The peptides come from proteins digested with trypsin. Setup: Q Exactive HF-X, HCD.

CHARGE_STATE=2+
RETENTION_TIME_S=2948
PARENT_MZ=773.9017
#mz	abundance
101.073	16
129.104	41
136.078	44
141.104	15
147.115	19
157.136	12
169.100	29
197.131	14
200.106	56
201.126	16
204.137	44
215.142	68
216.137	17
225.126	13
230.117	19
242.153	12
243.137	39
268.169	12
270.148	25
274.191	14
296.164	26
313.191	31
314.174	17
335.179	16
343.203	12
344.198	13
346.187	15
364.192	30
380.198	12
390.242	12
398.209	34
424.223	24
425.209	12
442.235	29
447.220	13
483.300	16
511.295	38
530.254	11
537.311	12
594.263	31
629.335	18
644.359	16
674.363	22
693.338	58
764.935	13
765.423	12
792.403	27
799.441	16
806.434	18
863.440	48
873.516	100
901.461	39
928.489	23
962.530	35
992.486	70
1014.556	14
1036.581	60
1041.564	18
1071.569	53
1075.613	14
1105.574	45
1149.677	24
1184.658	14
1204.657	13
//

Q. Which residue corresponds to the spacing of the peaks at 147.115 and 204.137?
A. Gap 57.022: glycine (G), residue mass 57.021.

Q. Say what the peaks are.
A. 101.073 = imm(Q), 129.104 = y1-H2O, 147.115 = y1, 204.137 = y2, 215.142 = a2, 225.126 = b2-H2O, 243.137 = b2, 296.164 = b3-H2O, 313.191 = internal IAQ, 314.174 = b3, 424.223 = b4-H2O, 425.209 = b4-NH3, 442.235 = b4, 537.311 = b5-H2O, 594.263 = y5, 629.335 = y6-CH4SO, 693.338 = y6, 792.403 = y7, 799.441 = y8-CH4SO, 863.440 = y8, 928.489 = y9-CH4SO, 992.486 = y9, 1036.581 = b10-CH4SO, 1041.564 = y10-CH4SO, 1105.574 = y10

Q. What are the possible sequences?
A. EIAQLEAVVM(+15.99)NEGK
Confidence: 99%
Probably mixed in: SLYLGIEQAQVGNR (2+, m/z 774.42): 201.126 = b2, 346.187 = y3, 364.192 = b3, 644.359 = y6, 901.461 = y8, 1071.569 = y10, 1184.658 = y11